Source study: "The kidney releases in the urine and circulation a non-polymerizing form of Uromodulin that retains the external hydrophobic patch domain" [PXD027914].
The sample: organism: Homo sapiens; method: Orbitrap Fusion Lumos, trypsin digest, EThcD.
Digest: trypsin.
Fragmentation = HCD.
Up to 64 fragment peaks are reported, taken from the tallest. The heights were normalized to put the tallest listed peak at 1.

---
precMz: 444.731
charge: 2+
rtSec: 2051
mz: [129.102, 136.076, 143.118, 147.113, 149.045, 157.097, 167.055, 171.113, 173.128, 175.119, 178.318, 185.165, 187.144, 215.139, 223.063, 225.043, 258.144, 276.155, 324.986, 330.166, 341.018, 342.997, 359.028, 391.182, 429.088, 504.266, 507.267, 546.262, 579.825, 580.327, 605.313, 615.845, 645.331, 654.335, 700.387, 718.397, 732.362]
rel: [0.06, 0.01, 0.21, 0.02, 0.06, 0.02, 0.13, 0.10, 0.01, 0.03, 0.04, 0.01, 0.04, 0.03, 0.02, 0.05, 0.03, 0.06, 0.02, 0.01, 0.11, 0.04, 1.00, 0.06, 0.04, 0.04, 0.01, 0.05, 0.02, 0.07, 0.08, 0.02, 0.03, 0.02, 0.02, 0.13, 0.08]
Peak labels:
- 129.102: a1
- 157.097: b1
- 175.119: y1
- 546.262: y4
- 645.331: y5
- 732.362: y6
Likeliest peptide: (+43.01)-LSVNQER (tentative)